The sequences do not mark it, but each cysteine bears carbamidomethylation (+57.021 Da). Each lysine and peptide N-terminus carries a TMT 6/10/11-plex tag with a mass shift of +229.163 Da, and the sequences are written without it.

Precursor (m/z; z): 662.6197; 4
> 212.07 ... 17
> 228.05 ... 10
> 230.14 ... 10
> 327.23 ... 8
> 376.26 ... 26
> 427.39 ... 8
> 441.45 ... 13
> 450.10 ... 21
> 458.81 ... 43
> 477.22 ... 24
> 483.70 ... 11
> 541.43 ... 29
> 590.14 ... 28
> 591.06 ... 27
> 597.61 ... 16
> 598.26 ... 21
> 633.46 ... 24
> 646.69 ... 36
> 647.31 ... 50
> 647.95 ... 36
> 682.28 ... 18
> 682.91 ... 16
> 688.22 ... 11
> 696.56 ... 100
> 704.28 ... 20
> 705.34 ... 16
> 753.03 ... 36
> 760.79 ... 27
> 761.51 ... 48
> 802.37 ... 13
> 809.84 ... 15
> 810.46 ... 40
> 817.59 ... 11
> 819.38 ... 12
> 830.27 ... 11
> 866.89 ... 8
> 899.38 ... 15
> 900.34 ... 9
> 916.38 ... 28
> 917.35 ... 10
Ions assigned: 376.26 y1 +K, 477.22 y2 +T, 705.34 y4 +NN, 819.38 y5 +N, 916.38 y6 +P, 458.81 y6++, 590.14 b8++, 646.69 b9++ +L, 696.56 b10++ +V, 753.03 b11++ +I, 809.84 b12++ +N, 866.89 b13++ +L, 802.37 y5-NH3, 899.38 y6-NH3, 427.39 b6-H3PO4++, 483.70 b7-H3PO4++, 541.43 b8-H3PO4++, 598.26 b9-H3PO4++, 760.79 b12-H3PO4++, 817.59 b13-H3PO4++, 900.34 y6-NH3 iso1, 917.35 y6 iso1
Proposed peptides: {"LIRDGS(+79.97)IDLVINLPNNNTK": "confident"}
Modified residues: phosphorylation on S6
Molecular formula: C107[13C]8H198N29[15N]2O37P
Intensity explained: 57%
Precursor neutral mass: 2646.450 Da
Stretches of unproven order: L1-D8

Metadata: The sample was obtained from Homo sapiens. Which instrument? Orbitrap Fusion. Low-resolution MS/MS; allow 0.5 m/z on fragment masses.